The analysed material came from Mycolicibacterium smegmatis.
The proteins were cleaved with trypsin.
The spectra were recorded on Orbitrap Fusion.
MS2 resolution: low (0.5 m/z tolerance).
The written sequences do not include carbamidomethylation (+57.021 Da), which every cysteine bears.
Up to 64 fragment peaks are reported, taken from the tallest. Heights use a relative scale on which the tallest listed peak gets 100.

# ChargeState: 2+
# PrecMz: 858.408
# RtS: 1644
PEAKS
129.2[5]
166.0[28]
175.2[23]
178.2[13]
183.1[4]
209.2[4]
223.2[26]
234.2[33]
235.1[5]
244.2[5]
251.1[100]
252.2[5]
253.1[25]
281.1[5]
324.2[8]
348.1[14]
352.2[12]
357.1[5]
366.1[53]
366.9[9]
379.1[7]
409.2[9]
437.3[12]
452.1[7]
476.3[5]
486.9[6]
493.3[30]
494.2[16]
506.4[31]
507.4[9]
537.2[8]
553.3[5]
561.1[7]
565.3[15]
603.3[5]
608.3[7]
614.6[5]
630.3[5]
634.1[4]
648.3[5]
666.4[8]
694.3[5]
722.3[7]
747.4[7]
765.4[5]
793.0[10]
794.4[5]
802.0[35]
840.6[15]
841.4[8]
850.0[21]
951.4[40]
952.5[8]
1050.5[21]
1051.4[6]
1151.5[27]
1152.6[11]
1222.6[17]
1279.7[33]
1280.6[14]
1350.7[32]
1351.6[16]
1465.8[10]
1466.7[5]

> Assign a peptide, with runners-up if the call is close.
LHDAGATVTQNDNGFR
ID confidence: confident, 99%
Competing matches: -

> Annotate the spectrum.
| m/z | ion |
|---|---|
| 251.1 | b2 |
| 366.1 | b3 |
| 951.4 | y8 |
| 802.0 | y15^2+ |
| 1279.7 | y12 |
| 1350.7 | y13 |
| 493.3 | y4 |
| 1151.5 | y10 |
| 223.2 | a2 |
| 175.2 | y1 |
| 1050.5 | y9 |
| 1222.6 | y11 |
| 1351.6 | y13 isotope |
| 494.2 | b5 |
| 565.3 | b6 |
| 348.1 | b3-H2O |
| 1280.6 | y12 isotope |
| 437.3 | b4 |
| 1152.6 | y10 isotope |
| 1465.8 | y14 |
| 793.0 | y15-H2O^2+ |
| 409.2 | a4 |
| 366.9 | b3 isotope |
| 952.5 | y8 isotope |
| 537.2 | a6 |
| 666.4 | b7 |
| 747.4 | b8-H2O |
| 722.3 | y6 |
| 379.1 | y3 |
| 608.3 | y5 |
| 1051.4 | y9 isotope |
| 1466.7 | y14 isotope |
| 648.3 | b7-H2O |
| 765.4 | b8 |